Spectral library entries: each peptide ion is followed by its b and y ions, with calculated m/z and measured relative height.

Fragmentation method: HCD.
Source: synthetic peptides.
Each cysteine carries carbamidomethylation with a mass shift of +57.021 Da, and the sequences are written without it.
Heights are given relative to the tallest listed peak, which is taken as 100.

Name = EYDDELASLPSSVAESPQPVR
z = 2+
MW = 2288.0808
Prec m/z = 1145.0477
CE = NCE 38
#         Mass      Abundance annotation
---------------------------------------
1         175.12    5.5       y1
2         293.11    2.2       b2
3         371.24    8.6       y3
4         408.14    1.6       b3
5         523.17    8.9       b4
6         596.35    11.7      y5
7         652.21    5.2       b5
8         683.38    25.1      y6
9         765.29    2.7       b6
10        812.43    4.0       y7
11        836.33    0.7       b7
12        883.46    11.3      y8
13        982.53    3.9       y9
14        1069.56   4.2       y10
15        1156.60   3.8       y11
16        1253.65   100.0     y12
17        1366.73   10.7      y13
18        1453.76   16.3      y14
19        1524.80   10.5      y15
20        1637.89   1.7       y16

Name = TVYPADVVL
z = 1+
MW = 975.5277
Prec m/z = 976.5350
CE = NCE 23
#         Mass      Abundance annotation
---------------------------------------
1         201.12    2.1       b2
2         364.19    3.7       b3
3         461.24    2.0       b4
4         532.28    5.6       b5
5         613.36    100.0     y6
6         647.30    15.1      b6
7         746.37    83.7      b7
8         776.42    58.3      y7
9         845.44    60.9      b8

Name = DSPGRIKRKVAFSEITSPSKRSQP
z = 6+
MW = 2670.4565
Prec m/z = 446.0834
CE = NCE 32
#         Mass      Abundance annotation
---------------------------------------
1         116.07    62.4      y1
2         203.07    20.0      b2
3         244.13    1.6       y2
4         267.15    2.4       y7(3+)
5         351.70    14.7      y6(2+)
6         400.22    100.0     y7(2+)
7         443.74    51.3      y8(2+)
8         481.61    9.5       b13(3+)
9         487.26    7.4       y4
10        494.26    64.4      y9(2+)
11        524.63    32.0      b14(3+)
12        550.81    12.2      y10(2+)
13        562.32    5.1       b15(3+)
14        569.35    4.3       b10(2+)
15        604.86    3.8       b11(2+)
16        615.36    9.4       y5
17        678.40    8.8       b12(2+)
18        702.39    25.1      y6
19        720.41    3.9       y19(3+)
20        721.91    4.1       b13(2+)
21        772.45    5.8       y20(3+)
22        786.44    25.2      b14(2+)
23        799.44    27.4      y7
24        886.47    3.2       y8

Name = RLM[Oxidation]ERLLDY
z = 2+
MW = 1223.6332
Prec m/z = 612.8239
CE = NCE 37
#         Mass      Abundance annotation
---------------------------------------
1         182.08    61.1      y1
2         270.19    16.8      b2
3         297.11    66.0      y2
4         351.69    30.7      b5(2+)
5         408.23    7.4       b6(2+)
6         410.19    3.7       y3
7         417.23    21.1      b3
8         464.77    19.3      b7(2+)
9         522.29    100.0     b8(2+)
10        523.28    5.5       y4
11        679.38    33.1      y5
12        808.42    27.8      y6

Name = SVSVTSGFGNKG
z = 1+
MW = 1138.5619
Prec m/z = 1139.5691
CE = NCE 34
#         Mass      Abundance annotation
---------------------------------------
1         187.11    79.5      b2
2         204.13    36.8      y2
3         274.14    64.6      b3
4         318.18    29.2      y3
5         373.21    18.6      b4
6         375.20    63.7      y4
7         474.26    21.3      b5
8         522.27    64.1      y5
9         579.29    88.3      y6
10        666.32    100.0     y7
11        767.37    77.1      y8
12        866.44    16.1      y9
13        953.47    31.9      y10

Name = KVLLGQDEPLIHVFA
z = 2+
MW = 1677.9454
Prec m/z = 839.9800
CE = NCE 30
#         Mass      Abundance annotation
---------------------------------------
1         228.17    5.0       b2
2         336.19    1.7       y3
3         341.25    9.1       b3
4         442.25    0.6       b8(2+)
5         454.34    10.2      b4
6         473.25    21.5      y4
7         490.77    4.3       b9(2+)
8         511.36    2.3       b5
9         547.32    2.3       b10(2+)
10        586.33    3.3       y5
11        603.86    2.6       b11(2+)
12        639.42    2.7       b6
13        669.86    0.7       y12(2+)
14        672.39    100.0     b12(2+)
15        699.42    1.1       y6
16        721.92    49.4      b13(2+)
17        726.40    1.5       y13(2+)
18        754.45    6.3       b7
19        795.46    13.0      b14(2+)
20        796.47    7.4       y7
21        883.49    8.9       b8
22        925.51    2.8       y8
23        980.54    1.3       b9
24        1040.54   3.0       y9
25        1093.63   13.2      b10
26        1168.60   1.3       y10
27        1206.71   40.6      b11
28        1225.62   10.9      y11
29        1338.71   4.7       y12
30        1343.77   2.3       b12
31        1451.79   2.6       y13
32        1550.86   0.4       y14

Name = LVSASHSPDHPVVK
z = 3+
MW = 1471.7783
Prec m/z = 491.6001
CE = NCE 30
#         Mass      Abundance annotation
---------------------------------------
1         147.11    3.6       y1
2         173.13    0.7       y3(2+)
3         213.16    15.4      b2
4         246.18    3.8       y2
5         290.18    0.8       y5(2+)
6         300.19    1.4       b3
7         396.22    1.1       y7(2+)
8         439.74    0.9       y8(2+)
9         442.30    6.2       y4
10        508.27    4.9       y9(2+)
11        551.79    6.7       y10(2+)
12        579.36    5.4       y5
13        587.30    5.1       y11(2+)
14        614.31    1.7       b12(2+)
15        630.82    100.0     y12(2+)
16        663.84    1.6       b13(2+)
17        680.35    18.7      y13(2+)
18        791.44    7.5       y7
19        878.47    5.5       y8

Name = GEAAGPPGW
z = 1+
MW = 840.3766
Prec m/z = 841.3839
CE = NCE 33
#         Mass      Abundance annotation
---------------------------------------
1         187.07    2.4       b2
2         205.10    1.8       y1
3         258.11    3.9       b3
4         262.12    3.6       y2
5         329.15    0.5       b4
6         359.17    30.8      y3
7         386.17    1.8       b5
8         456.22    100.0     y4
9         483.22    2.2       b6
10        513.25    14.6      y5
11        580.27    1.5       b7
12        584.28    1.2       y6
13        637.29    2.4       b8
14        655.32    1.0       y7

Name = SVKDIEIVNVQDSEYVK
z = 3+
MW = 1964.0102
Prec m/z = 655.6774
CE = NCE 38
#         Mass      Abundance annotation
---------------------------------------
1         147.11    73.6      y1
2         187.11    13.9      b2
3         246.18    30.4      y2
4         393.22    4.5       b7(2+)
5         409.24    45.8      y3
6         430.23    48.5      b4
7         499.78    17.0      b9(2+)
8         538.29    14.6      y4
9         541.26    7.0       y9(2+)
10        543.31    28.1      b5
11        625.32    42.8      y5
12        672.36    100.0     b6
13        740.35    55.4      y6
14        785.44    73.7      b7
15        868.40    43.5      y7
16        884.51    15.9      b8
17        967.47    21.2      y8
18        998.55    25.8      b9
19        1081.52   22.2      y9